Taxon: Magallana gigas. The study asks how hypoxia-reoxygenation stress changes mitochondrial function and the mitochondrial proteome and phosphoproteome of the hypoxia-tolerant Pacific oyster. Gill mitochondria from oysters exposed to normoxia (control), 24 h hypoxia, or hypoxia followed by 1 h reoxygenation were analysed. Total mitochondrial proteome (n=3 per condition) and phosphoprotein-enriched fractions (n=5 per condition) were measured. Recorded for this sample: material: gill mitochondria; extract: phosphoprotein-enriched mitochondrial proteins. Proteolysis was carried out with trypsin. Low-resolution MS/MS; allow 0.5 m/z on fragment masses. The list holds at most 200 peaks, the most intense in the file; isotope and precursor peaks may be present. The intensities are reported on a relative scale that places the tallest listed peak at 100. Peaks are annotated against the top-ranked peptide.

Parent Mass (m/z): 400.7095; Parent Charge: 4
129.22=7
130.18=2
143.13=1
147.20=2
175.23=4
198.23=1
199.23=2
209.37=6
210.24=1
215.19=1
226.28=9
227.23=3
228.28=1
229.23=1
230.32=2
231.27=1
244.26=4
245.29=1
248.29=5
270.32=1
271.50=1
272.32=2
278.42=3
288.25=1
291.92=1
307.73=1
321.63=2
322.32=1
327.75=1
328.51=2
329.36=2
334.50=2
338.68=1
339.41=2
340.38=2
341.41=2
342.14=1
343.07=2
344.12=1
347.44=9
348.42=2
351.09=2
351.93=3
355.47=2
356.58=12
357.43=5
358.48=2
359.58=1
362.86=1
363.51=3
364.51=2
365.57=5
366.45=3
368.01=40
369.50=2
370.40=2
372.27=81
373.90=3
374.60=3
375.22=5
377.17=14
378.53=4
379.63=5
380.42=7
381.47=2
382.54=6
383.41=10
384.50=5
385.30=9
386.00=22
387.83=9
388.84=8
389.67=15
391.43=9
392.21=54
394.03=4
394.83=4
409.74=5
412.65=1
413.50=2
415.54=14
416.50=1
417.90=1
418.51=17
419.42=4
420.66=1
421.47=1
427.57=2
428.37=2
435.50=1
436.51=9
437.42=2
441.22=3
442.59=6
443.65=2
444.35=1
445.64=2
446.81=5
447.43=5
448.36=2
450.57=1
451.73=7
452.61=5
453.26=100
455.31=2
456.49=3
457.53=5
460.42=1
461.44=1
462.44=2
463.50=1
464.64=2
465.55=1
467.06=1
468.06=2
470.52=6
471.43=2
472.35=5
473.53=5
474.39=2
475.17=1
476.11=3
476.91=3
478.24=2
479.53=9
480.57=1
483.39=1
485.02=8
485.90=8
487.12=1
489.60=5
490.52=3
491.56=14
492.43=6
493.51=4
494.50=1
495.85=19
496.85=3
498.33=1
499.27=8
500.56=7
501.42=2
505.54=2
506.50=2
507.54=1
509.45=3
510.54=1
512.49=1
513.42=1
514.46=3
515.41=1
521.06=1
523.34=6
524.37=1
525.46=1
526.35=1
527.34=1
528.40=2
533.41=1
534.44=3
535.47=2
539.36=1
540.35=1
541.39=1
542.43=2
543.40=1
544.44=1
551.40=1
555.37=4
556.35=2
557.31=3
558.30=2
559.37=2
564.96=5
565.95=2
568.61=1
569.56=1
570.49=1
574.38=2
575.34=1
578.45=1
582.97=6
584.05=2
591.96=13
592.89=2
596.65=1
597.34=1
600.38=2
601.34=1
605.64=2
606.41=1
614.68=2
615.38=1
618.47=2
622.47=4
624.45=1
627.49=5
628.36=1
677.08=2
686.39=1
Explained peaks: 147.20 y1, 555.37 y5, 356.58 y7^2, 377.17 y10^3, 415.54 y11^3, 453.26 y12^3, 495.85 y13^3, 600.38 b5, 591.96 b10^2, 347.44 y3 or y7-H2O^2, 418.51 y4 or b11^3, 436.51 y8^2 or b7-H2O^2, 556.35 y5+i, 601.34 b5+i
Peptide matches:
1) DKLDKEC[+57.0215]GVHAVTK (99%)
Formula: C67H114N20O23S
Theoretical neutral mass: 1598.8086 Da
Backbone bonds with an ion: 9 of 13
Observed mass: 1598.809 Da
Stretches of unproven order: E6-C7, G8-V9, A11-T13